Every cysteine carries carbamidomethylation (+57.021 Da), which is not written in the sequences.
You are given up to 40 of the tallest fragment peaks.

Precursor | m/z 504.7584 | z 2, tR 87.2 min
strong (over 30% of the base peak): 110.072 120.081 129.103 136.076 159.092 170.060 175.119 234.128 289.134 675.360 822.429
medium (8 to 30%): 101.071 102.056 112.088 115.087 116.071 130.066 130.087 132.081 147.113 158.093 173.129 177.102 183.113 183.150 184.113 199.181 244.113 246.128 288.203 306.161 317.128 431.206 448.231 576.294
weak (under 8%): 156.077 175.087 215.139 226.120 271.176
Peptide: WFVQCLR
Conf.: 0.99
Could also be: none found
Theoretical neutral mass: 1007.5011 Da; Share of listed intensity explained: 47%; Backbone bonds with an ion: 6 of 6; Protein: Nucleoporin NUP188 (NUP188, Q5SRE5); Order taken from the database: none
Interpreted peaks: F immonium = 120.081, W immonium = 159.092, y5+ = 675.360, y6+ = 822.429, y1+ = 175.119, y4+ = 576.294, a2+ = 306.161, y1-NH3+ = 158.093, R-NH3 immonium = 112.088, Q immonium = 101.071, y3+ = 448.231, y3-NH3+ = 431.206, y2+ = 288.203, y2-NH3+ = 271.176

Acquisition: The sample is from Homo sapiens. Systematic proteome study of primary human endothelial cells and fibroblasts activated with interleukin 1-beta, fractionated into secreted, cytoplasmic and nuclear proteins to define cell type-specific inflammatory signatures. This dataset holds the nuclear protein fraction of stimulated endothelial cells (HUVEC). Conditions of this sample: strain: HUVEC (primary human umbilical vein endothelial cells); material: endothelial cells; treatment: interleukin 1-beta; extract: nuclear protein fraction; method: label-free DDA, Q Exactive. Digestion: trypsin. The data were collected using HCD fragmentation.